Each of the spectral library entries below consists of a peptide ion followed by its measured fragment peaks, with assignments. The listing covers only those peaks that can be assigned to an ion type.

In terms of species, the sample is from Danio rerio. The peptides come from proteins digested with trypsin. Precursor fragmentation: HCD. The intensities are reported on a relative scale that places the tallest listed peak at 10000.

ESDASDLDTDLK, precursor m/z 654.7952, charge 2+
147.1133 → 3372 = y1
159.0770 → 1717 = int. AS
175.0718 → 523 = int. SD-CO
187.0718 → 1020 = int. DA
189.0875 → 2754 = a2
199.0720 → 2508 = b2-H2O
201.1240 → 1816 = int. DL-CO
203.0667 → 1365 = int. SD
217.0827 → 1527 = b2
229.1189 → 986 = int. DL
256.0941 → 747 = int. SDA-H2O
260.1977 → 4227 = y2
274.1042 → 1276 = int. SDA
314.0992 → 6399 = b3-H2O
332.1095 → 2201 = b3
375.2250 → 1533 = y3
385.1365 → 2331 = b4-H2O
431.1772 → 584 = int. SDLD
445.1934 → 1128 = int. DLDT
472.1686 → 751 = b5-H2O
476.2729 → 3441 = y4
591.3001 → 3975 = y5
704.3856 → 4118 = y6
819.4116 → 5204 = y7
888.4301 → 944 = y8-H2O
906.4442 → 10000 = y8
959.4740 → 507 = y9-H2O
977.4812 → 3176 = y9
1092.5094 → 2945 = y10
1179.5416 → 899 = y11
Probability: 0.99

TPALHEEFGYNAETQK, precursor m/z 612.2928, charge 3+
169.0978 → 1552 = int. PA
171.1134 → 4441 = a2
186.0880 → 1382 = int. NA
199.1085 → 2515 = b2
230.1143 → 2053 = int. TQ
251.1509 → 1215 = int. LH
257.1617 → 1954 = y2-H2O
258.1458 → 3032 = y2-NH3
267.1097 → 1560 = int. HE
270.1458 → 1155 = b3
275.1726 → 2124 = y2
278.1146 → 1098 = int. YN
322.1886 → 1580 = int. ALH
325.1697 → 2074 = b6++
376.2203 → 6245 = y3
389.6917 → 2922 = b7++
396.1528 → 1207 = int. HEE
419.2414 → 1547 = int. PALH
487.2522 → 1487 = y4-H2O
502.2788 → 1344 = b5-H2O
505.2629 → 3857 = y4
520.2889 → 1688 = b5
548.2839 → 1630 = int. PALHE
576.3005 → 6963 = y5
649.3340 → 3306 = b6
673.3175 → 2744 = y6-NH3
677.3262 → 3123 = int. PALHEE
690.3442 → 10000 = y6
726.8252 → 1812 = y12++
727.3337 → 1871 = y12++ 13C
778.3752 → 3953 = b7
835.4006 → 1556 = y7-H2O
853.4097 → 3499 = y7
867.4127 → 1448 = y15++
893.4034 → 1372 = y8-NH3
910.4299 → 5903 = y8
964.4549 → 1802 = b9-H2O
982.4664 → 5430 = b9
1057.4978 → 2429 = y9
1145.5336 → 1298 = b10
1186.5397 → 1100 = y10
1315.5845 → 1375 = y11
Probability: 0.99

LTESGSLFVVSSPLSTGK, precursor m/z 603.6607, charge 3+
171.1495 → 1200 = int. VV-CO
183.1495 → 801 = int. PL-CO
187.1084 → 626 = y2-NH3
187.1446 → 1953 = a2
197.1290 → 1290 = b2-H2O
199.1447 → 453 = int. VV
201.1238 → 662 = int. SL
204.1348 → 1193 = y2
211.1445 → 648 = int. PL
215.1396 → 1830 = b2
219.1500 → 812 = int. FV-CO
231.0984 → 661 = int. TE
247.1446 → 578 = int. FV
280.1661 → 715 = int. SPL-H2O
298.1763 → 967 = int. SPL
301.6797 → 1814 = y6++
305.1825 → 2084 = y3
326.1720 → 671 = b3-H2O
336.1906 → 698 = y7-H2O++
374.2054 → 400 = y4-H2O
385.2086 → 719 = int. SSPL
392.2149 → 4114 = y4
505.2998 → 1054 = y5
557.2577 → 1392 = b6-H2O
575.2696 → 1001 = b6
584.3434 → 608 = y6-H2O
670.3424 → 2164 = b7-H2O
688.3535 → 1406 = b7
689.3858 → 4036 = y7
758.4047 → 1035 = y8-H2O
776.4166 → 10000 = y8
817.4113 → 1814 = b8-H2O
835.4218 → 1401 = b8
857.4760 → 431 = y9-H2O
875.4852 → 6016 = y9
916.4806 → 699 = b9-H2O
934.4880 → 624 = b9
974.5542 → 2058 = y10
1121.6230 → 657 = y11
Probability: 0.99

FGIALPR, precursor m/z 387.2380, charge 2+
86.0966 → 7324 = immonium L/I
112.0873 → 178 = immonium R-NH3
120.0810 → 10000 = immonium F
143.1181 → 513 = int. GI-CO
157.1338 → 278 = int. IA-CO
158.0926 → 230 = y1-NH3
171.1132 → 182 = int. GI
175.1193 → 2140 = y1
177.1027 → 918 = a2
185.1289 → 341 = int. IA
205.0976 → 1434 = b2
242.1503 → 500 = int. GIA
255.1458 → 1953 = y2-NH3
272.1723 → 1404 = y2
318.1818 → 314 = b3
385.2567 → 1348 = y3
456.2937 → 6973 = y4
569.3778 → 2177 = y5
626.3995 → 6011 = y6
Probability: 0.99

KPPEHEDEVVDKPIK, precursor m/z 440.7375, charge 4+
179.1292 → 1240 = y3++
226.1564 → 1261 = b2
234.6639 → 1176 = y4-NH3++
260.1975 → 1631 = y2
339.2407 → 1432 = y3-H2O
350.2246 → 1567 = y6++
357.2506 → 10000 = y3
408.6812 → 1552 = b7-NH3++
417.1948 → 1367 = b7++
454.2712 → 850 = int. DKPI
461.2153 → 1493 = int. PPEH
473.2015 → 2854 = b8-NH3++
481.7160 → 5317 = b8++
485.3464 → 4104 = y4
512.2653 → 1661 = y13+++
531.2500 → 1005 = b9++
544.6161 → 2285 = y14+++
590.2601 → 824 = int. PPEHE
600.3735 → 5918 = y5
608.2333 → 1714 = int. PEHED
654.8467 → 1648 = y11++
699.4420 → 6255 = y6
705.2842 → 3311 = int. PPEHED
737.2760 → 2876 = int. PEHEDE
767.8926 → 1660 = y13++
798.5102 → 1289 = y7
962.4271 → 2063 = b8
Probability: 0.99

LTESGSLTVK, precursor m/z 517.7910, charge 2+
129.1026 → 1162 = y1-H2O
130.0866 → 662 = y1-NH3
147.1131 → 1061 = y1
187.1446 → 10000 = a2
197.1290 → 406 = b2-H2O
215.1396 → 2327 = b2
347.2301 → 199 = y3
604.3691 → 176 = y6
691.4014 → 632 = y7
802.4327 → 173 = y8-H2O
820.4422 → 770 = y8
921.4907 → 476 = y9
Probability: 0.99